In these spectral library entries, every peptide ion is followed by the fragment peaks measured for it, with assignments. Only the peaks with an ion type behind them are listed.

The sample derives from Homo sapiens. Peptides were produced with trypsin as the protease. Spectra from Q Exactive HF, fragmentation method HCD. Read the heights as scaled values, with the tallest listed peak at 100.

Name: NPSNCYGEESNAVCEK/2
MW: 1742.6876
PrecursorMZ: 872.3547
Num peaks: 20
129.103 28 y1-H2O
147.114 20 y1
184.109 23 a2
195.077 45 b2-NH3
212.104 75 b2
281.125 31 b3-H2O
299.137 24 b3
379.165 78 y3
413.182 19 b4
478.237 34 y4
549.271 29 y5
732.330 20 y7-H2O
750.353 46 y7
815.331 37 y15++
863.842 26 precursor-NH3++
879.388 52 y8
1065.462 100 y10
1228.516 74 y11
1331.521 41 y12
1445.564 28 y13
Conf.: secure

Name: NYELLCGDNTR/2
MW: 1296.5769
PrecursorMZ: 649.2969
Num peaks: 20
136.076 42 Y immonium
175.120 16 y1
215.140 7 internal EL-CO
243.136 8 internal EL
250.119 97 a2
261.088 25 b2-NH3
265.119 7 internal YE-CO
278.115 74 b2
293.114 10 internal YE
389.146 8 b3-H2O
390.133 16 b3-NH3
390.210 33 y3
406.199 16 internal YEL
407.157 75 b3
562.259 32 y5
665.269 100 y6
778.354 100 y7
891.437 86 y8
1002.473 12 y9-H2O
1020.481 75 y9
Conf.: secure